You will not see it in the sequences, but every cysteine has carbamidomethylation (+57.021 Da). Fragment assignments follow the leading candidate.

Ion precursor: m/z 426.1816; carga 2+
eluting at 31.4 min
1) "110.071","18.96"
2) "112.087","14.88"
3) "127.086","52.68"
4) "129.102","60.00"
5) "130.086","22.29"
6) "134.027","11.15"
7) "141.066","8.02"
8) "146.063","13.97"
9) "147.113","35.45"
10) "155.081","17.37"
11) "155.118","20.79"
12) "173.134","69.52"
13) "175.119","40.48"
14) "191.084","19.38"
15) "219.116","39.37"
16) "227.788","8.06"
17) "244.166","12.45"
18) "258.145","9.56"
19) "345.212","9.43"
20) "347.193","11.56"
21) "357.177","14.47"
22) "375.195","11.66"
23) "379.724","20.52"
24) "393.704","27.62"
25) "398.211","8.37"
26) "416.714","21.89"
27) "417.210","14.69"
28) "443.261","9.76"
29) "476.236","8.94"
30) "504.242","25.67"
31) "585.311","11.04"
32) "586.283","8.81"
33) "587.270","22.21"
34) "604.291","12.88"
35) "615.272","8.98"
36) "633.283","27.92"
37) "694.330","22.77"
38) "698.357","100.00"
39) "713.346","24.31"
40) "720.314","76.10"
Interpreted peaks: Imm-R-NH3 = 112.087, y1 = 175.119, a2 = 191.084, y3 = 375.195, y4 = 504.242, y5-H2O = 615.272, y5 = 633.283, y6 = 720.314
Top candidate: MSEEAER
Match probability: 98%
Chemical formula: C32H54N10O15S
Precursor mass error: -0.5 ppm
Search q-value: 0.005
Precursor neutral mass: 850.349 Da
Order not fixed by the main ion series: A5-E6

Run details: The sample originates from Mus musculus. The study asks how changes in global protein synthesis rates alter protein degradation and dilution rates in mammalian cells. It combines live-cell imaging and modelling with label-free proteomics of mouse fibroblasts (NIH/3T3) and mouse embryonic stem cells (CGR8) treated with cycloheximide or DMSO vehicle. Enzyme used for proteolysis: trypsin. Acquisition details: instrument Orbitrap Exploris 480, fragmentation HCD.